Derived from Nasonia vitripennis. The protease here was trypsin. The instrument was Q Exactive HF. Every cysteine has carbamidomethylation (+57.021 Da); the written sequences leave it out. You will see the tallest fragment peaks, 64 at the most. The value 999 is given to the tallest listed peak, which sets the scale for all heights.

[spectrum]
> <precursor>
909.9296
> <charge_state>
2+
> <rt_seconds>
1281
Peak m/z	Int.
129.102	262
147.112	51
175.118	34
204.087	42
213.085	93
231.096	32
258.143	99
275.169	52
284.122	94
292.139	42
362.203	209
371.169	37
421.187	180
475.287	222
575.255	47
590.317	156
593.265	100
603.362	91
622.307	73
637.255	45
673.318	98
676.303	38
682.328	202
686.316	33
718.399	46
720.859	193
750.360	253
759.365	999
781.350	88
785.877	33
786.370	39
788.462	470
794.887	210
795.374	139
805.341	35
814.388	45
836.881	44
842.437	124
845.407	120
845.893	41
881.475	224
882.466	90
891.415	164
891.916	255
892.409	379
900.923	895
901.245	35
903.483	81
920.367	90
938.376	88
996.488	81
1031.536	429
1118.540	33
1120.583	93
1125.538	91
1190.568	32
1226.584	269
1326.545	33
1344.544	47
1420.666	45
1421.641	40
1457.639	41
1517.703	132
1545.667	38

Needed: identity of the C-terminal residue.
The residue is lysine (K).

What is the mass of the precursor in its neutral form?
That works out to 1817.845 Da: (m/z − 1.00728) × 2.

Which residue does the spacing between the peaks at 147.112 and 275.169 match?
Gap: 128.057 | Match: glutamine (Q) | Residue mass: 128.059

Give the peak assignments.
147.112: y1 +K; 275.169: y2 +Q; 362.203: y3 +S; 475.287: y4 +L; 590.317: y5 +D; 718.399: y6 +K; 881.475: y7 +Y; 996.488: y8 +D; 1125.538: y9 +E; 1226.584: y10 +T; 682.328: y11^2 +H; 1420.666: y12 +G; 1517.703: y13 +P; 759.365: y13^2; 794.887: y14^2 +A; 845.407: y15^2 +T; 231.096: b2 +ET; 593.265: b6; 938.376: b9 +TED; 1344.544: b12 +YKD; 1457.639: b13 +L; 836.881: b15^2 +SQ; 129.102: y1-H2O; 258.143: y2-NH3; 673.318: y11-H2O^2; 750.360: y13-H2O^2; 785.877: y14-H2O^2; 786.370: y14-NH3^2; 213.085: b2-H2O; 284.122: b3-H2O; 575.255: b6-H2O; 676.303: b7-H2O; 805.341: b8-H2O; 920.367: b9-H2O; 1326.545: b12-H2O; 900.923: prec-H2O^2; 292.139: internal PGH; 637.255: internal PGHTED

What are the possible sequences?
1. ETAPGHTEDYKDLSQK | 0.99

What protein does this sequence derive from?
alpha-glucosidase (A0A7M7GDQ7), residues 222 to 237; number of other genes with the same peptide: 1.

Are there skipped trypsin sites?
1 in total, after K11.